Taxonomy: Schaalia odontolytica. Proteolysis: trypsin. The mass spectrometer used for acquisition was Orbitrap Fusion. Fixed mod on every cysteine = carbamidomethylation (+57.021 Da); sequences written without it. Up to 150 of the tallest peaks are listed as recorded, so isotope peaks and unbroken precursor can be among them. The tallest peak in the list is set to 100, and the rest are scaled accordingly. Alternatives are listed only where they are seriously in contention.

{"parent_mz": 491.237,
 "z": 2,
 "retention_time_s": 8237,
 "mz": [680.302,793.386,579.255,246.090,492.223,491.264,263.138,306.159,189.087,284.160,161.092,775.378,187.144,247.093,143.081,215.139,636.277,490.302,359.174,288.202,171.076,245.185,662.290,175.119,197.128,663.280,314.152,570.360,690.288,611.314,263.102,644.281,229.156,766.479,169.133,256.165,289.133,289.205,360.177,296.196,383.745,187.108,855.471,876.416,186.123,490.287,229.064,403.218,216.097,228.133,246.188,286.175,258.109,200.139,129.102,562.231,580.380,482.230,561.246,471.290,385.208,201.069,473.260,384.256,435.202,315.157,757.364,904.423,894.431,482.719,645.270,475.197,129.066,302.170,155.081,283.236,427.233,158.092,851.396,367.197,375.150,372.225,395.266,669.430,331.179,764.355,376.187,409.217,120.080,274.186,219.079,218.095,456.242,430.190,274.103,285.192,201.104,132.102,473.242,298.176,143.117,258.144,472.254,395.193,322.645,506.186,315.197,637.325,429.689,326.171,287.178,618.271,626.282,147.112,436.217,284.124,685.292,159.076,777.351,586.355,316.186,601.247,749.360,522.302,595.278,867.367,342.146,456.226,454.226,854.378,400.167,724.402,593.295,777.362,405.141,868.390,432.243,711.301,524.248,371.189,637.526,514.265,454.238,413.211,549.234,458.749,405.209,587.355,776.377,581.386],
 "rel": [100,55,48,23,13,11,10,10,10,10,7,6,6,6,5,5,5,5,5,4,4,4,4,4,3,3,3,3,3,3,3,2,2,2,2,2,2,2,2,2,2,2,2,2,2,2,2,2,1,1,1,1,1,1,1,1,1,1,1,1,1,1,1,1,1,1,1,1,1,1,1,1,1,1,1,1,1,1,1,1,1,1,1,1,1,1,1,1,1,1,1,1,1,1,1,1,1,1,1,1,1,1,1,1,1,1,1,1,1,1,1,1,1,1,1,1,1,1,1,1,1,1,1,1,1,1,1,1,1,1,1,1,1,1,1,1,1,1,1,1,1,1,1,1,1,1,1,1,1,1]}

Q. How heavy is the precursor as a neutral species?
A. In daltons, 980.459, from (m/z − 1.00728) × 2.

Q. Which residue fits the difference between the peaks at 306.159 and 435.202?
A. The step is 129.043; glutamate (E) has residue mass 129.043 and matches it.

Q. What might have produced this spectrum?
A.
1) STITSGEMR, 99%

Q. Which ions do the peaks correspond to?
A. y1-NH3+ 158.092, a2+ 161.092, b2-H2O+ 171.076, y1+ 175.119, int TI-CO 187.144, b2+ 189.087, int TI-H2O 197.128, int TI 215.139, int SGE 274.103, b3-H2O+ 284.160, y2-NH3+ 289.133, int TIT-H2O 298.176, b3+ 302.170, y2+ 306.159, int TIT 316.186, int TSGE 375.150, b4-H2O+ 385.208, b4+ 403.218, int SGEM 405.141, y3+ 435.202, y4-NH3+ 475.197, parent-H2O++ 482.230, parent-NH3++ 482.719, y5-H2O+ 561.246, y5-NH3+ 562.231, y5+ 579.255, y6-H2O+ 662.290, y6-NH3+ 663.280, y6+ 680.302, y7-H2O+ 775.378, y7-H2O+ iso1 776.377, y7+ 793.386, y8-H2O+ 876.416, y8+ 894.431

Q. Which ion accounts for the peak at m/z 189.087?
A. The peak at m/z 189.087 belongs to b2+, i.e. the first 2 residues (ST), charge 1+.

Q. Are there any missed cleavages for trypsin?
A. No missed cleavages.